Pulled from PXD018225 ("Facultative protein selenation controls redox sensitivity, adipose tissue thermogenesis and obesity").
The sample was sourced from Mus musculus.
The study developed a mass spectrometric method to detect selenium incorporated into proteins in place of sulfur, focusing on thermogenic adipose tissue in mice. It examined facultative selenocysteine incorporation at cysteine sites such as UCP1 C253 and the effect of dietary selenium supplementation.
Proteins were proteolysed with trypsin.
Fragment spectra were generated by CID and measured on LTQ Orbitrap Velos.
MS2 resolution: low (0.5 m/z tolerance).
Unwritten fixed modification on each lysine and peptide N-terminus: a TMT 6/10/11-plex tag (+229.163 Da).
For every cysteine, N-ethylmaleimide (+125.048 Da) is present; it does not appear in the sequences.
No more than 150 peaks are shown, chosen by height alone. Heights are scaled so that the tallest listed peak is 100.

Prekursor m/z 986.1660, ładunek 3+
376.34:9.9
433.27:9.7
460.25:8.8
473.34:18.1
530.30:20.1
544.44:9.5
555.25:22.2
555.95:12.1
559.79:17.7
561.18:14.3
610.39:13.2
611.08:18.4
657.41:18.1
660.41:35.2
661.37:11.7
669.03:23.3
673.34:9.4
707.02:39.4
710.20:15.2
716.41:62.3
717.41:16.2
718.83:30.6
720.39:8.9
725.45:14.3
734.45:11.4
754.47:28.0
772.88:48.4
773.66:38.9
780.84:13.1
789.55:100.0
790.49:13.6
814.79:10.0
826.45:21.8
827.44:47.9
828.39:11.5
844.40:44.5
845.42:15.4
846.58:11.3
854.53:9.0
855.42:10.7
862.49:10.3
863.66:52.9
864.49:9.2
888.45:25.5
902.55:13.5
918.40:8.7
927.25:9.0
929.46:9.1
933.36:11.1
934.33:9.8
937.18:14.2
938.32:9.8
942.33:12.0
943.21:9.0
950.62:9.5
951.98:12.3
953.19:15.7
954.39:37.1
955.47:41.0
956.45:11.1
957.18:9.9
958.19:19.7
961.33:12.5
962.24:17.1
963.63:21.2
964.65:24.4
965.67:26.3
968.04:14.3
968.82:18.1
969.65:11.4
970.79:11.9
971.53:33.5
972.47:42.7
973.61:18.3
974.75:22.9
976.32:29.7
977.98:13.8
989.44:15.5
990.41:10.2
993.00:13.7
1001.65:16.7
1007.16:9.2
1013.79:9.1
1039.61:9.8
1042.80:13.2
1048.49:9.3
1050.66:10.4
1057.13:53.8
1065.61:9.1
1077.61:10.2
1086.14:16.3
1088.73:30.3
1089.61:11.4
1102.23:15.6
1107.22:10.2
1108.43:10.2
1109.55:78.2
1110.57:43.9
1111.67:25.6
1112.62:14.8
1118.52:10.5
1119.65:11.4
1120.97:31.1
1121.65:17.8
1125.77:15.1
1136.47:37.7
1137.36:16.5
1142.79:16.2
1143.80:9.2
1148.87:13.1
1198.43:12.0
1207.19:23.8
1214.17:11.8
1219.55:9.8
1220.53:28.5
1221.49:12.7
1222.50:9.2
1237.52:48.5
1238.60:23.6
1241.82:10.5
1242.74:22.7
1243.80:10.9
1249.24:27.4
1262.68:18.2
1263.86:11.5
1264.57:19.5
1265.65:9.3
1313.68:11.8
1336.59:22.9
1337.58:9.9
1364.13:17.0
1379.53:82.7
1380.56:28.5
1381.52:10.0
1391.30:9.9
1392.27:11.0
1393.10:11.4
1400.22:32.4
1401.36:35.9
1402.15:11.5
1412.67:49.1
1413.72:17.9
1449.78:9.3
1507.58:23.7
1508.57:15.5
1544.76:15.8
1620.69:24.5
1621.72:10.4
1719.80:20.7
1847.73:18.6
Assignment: TETVCTFQDGALVQHQQWD(-h2o)GK 90%
Elemental formula: C125[13C]8H200N32[15N]2O40S | Monoisotopic mass: 2955.4591 Da | Precursor mass error: +5.8 ppm | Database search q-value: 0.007 | From protein: Fatty acid-binding protein 5 (Fabp5, Q05816) | Residues: 83-103 | Taxon: Mus musculus | Observed mass: 2955.476 Da
Assignments: {"376.34": "y1", "433.27": "y2", "460.25": "b2", "530.30": "y3", "561.18": "b3", "660.41": "b4", "661.37": "b4 iso1", "716.41": "y4", "717.41": "y4 iso1", "718.83": "b10^2", "725.45": "y10^2", "754.47": "b11^2", "789.55": "y12^2", "826.45": "y5-H2O", "844.40": "y5", "845.42": "y5 iso1", "888.45": "b5", "955.47": "y6-NH3", "956.45": "y6-NH3 iso1", "972.47": "y6", "973.61": "y6 iso1", "989.44": "b6", "990.41": "b6 iso1", "993.00": "b15^2", "1057.13": "b16^2", "1109.55": "y7", "1110.57": "y7 iso1", "1118.52": "b7-H2O", "1120.97": "b17^2", "1136.47": "b7", "1137.36": "b7 iso1", "1214.17": "b18^2", "1219.55": "y8-H2O", "1220.53": "y8-NH3", "1221.49": "y8-NH3 iso1", "1237.52": "y8", "1238.60": "y8 iso1", "1249.24": "y19^2", "1262.68": "b19^2", "1264.57": "b8", "1265.65": "b8 iso1", "1313.68": "y20^2", "1336.59": "y9", "1337.58": "y9 iso1", "1379.53": "b9", "1380.56": "b9 iso1", "1449.78": "y10", "1507.58": "b11", "1508.57": "b11 iso1", "1620.69": "b12", "1621.72": "b12 iso1", "1719.80": "b13"}